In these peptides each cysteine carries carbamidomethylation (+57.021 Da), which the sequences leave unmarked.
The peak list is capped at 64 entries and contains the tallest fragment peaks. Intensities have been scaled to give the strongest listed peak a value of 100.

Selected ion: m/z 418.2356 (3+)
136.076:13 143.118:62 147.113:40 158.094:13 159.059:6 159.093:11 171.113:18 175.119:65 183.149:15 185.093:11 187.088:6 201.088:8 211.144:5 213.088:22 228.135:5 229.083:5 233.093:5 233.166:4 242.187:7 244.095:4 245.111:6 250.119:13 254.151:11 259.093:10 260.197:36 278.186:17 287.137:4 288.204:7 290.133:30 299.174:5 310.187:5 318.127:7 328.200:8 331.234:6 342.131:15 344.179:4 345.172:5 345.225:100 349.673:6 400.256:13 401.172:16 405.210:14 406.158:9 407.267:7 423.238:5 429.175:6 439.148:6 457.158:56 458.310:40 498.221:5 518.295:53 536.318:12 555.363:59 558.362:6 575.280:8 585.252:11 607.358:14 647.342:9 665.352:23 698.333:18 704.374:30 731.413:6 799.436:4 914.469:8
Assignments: 158.094 y1-NH3 | 175.119 y1 | 242.187 b2 | 278.186 y5++ | 288.204 y2 | 328.200 y3-NH3 | 342.131 internal PDE | 345.225 y3 | 349.673 b6++ | 457.158 internal PDED | 458.310 y4 | 555.363 y5 | 698.333 b6 | 799.436 y7 | 914.469 y8
Match: LKPDEDPLGIR
Match confidence: 0.99
Modified residues: none; Molecular formula: C55H93N15O18; Calculated monoisotopic mass: 1251.6823 Da; Precursor mass error: +2.1 ppm; Matched intensity: 40%; Cleavages seen: 8 of 10; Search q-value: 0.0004; Source protein: Adenylate kinase (100329147, D2Y062); Residues the ladder does not order: L1-K2, E5-D6

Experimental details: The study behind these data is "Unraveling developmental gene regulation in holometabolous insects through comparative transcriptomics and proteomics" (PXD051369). Species of origin: Bombyx mori. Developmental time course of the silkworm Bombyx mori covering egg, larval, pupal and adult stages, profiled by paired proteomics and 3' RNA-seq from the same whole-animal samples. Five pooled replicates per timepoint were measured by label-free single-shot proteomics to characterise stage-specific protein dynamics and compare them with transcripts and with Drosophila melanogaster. Recorded for this sample: material: whole animal; time: pupa, day 3 post-pupation; stage: pupa. Digestion enzyme: trypsin. Run on Orbitrap Exploris 480, fragmented with HCD.